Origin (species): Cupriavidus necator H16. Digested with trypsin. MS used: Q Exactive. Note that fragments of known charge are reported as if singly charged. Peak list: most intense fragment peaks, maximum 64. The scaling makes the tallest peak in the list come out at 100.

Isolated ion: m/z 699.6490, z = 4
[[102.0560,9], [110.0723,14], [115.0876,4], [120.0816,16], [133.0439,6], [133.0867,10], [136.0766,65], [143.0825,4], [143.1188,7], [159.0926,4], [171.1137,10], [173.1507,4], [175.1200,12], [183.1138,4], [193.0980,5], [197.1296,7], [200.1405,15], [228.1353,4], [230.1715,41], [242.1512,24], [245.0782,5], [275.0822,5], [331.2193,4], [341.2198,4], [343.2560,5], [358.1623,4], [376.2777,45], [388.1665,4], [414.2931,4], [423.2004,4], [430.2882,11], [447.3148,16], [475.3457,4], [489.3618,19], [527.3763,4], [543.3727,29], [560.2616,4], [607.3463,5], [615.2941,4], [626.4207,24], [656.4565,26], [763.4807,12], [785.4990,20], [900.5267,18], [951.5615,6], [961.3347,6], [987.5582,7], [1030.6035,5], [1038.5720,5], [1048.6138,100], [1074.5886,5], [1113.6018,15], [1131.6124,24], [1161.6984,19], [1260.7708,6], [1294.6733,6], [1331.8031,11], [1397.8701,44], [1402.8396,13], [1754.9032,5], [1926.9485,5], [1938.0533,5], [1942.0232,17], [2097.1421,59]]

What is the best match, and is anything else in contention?
(tmt)-TVLLEDSSGYVAAVIPSTHHLK(tmt)
How sure: almost certain, 99%

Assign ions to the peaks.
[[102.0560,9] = immonium E, [110.0723,14] = immonium H, [115.0876,4] = int(AA-CO), [120.0816,16] = ?, [133.0439,6] = ?, [133.0867,10] = ?, [136.0766,65] = immonium Y, [143.0825,4] = int(AA), [143.1188,7] = int(VA-CO), [159.0926,4] = ?, [171.1137,10] = int(VA), [173.1507,4] = ?, [175.1200,12] = ?, [183.1138,4] = ?, [193.0980,5] = ?, [197.1296,7] = ?, [200.1405,15] = ?, [228.1353,4] = ?, [230.1715,41] = tag ion, [242.1512,24] = int(VAA), [245.0782,5] = int(ED), [275.0822,5] = ?, [331.2193,4] = b(1), [341.2198,4] = int(VAAV), [343.2560,5] = ?, [358.1623,4] = int(LED), [376.2777,45] = y(1), [388.1665,4] = ?, [414.2931,4] = ?, [423.2004,4] = int(PSTH), [430.2882,11] = b(2), [447.3148,16] = ?, [475.3457,4] = ?, [489.3618,19] = y(2), [527.3763,4] = ?, [543.3727,29] = b(3), [560.2616,4] = int(PSTHH), [607.3463,5] = ?, [615.2941,4] = ?, [626.4207,24] = y(3), [656.4565,26] = b(4), [763.4807,12] = y(4), [785.4990,20] = b(5), [900.5267,18] = b(6), [951.5615,6] = y(6), [961.3347,6] = ?, [987.5582,7] = b(7), [1030.6035,5] = y(7)-H2O, [1038.5720,5] = ?, [1048.6138,100] = y(7), [1074.5886,5] = b(8), [1113.6018,15] = b(9)-H2O, [1131.6124,24] = b(9), [1161.6984,19] = y(8), [1260.7708,6] = y(9), [1294.6733,6] = b(10), [1331.8031,11] = y(10), [1397.8701,44] = ?, [1402.8396,13] = y(11), [1754.9032,5] = ?, [1926.9485,5] = ?, [1938.0533,5] = ?, [1942.0232,17] = ?, [2097.1421,59] = ?]

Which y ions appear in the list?
y1, y2, y3, y4, y6, y7, y8, y9, y10 and y11.

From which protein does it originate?
Uncharacterized conserved protein (H16_A2776, Q0K816), residues 46 to 67.

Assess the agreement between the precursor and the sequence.
m/z (calc) = 699.6481; error = +1.2 ppm.